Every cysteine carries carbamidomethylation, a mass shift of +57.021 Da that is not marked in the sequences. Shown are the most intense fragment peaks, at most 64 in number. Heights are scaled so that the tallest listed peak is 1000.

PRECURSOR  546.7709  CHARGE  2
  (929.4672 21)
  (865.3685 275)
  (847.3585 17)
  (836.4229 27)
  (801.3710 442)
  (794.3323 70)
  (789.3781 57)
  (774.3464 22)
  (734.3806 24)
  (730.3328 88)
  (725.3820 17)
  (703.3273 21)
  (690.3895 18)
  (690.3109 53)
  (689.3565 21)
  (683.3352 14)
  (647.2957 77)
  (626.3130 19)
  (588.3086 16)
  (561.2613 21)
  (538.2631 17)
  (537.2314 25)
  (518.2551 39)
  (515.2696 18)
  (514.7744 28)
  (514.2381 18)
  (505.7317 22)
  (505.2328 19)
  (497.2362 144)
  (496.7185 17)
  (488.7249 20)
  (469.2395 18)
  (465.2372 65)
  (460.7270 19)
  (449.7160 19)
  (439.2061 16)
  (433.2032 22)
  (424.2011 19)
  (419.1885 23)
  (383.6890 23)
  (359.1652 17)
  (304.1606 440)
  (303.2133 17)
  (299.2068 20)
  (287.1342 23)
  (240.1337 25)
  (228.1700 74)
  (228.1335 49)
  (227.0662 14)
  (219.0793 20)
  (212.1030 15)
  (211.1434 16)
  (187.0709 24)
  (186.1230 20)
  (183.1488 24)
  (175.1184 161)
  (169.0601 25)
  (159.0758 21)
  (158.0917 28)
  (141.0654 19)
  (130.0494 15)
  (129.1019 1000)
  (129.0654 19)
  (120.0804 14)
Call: VKAM(+15.99)EVDER - 99%
PTMs: oxidation on M4
Elemental formula: C44H77N13O17S
Theoretical neutral mass: 1091.5281 Da
Precursor error: -0.8 ppm
Explained intensity: 53%
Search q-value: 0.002
Stretches of unproven order: none
Annotation: y7-CH4SO 801.3710; y2 304.1606; y7 865.3685; y1 175.1184; y8 2+ 497.2362; y6-CH4SO 730.3328; y5 647.2957; b2 228.1700; y6 794.3323; y8-CH4SO 2+ 465.2372; b7 789.3781; y4 518.2551; y1-NH3 158.0917; parent-CH4SO 2+ 514.7744; y3 419.1885; y2-NH3 287.1342; y8-CH4SO 929.4672; b3 299.2068; y8-NH3 2+ 488.7249; b7-CH4SO 725.3820; y7-H2O 847.3585; b2-NH3 211.1434

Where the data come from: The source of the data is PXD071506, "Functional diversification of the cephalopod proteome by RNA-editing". Organisms in this study: Homo sapiens and Doryteuthis pealeii. Digestion was done with trypsin. Spectra were acquired by HCD fragmentation; the instrument was Orbitrap Exploris 480.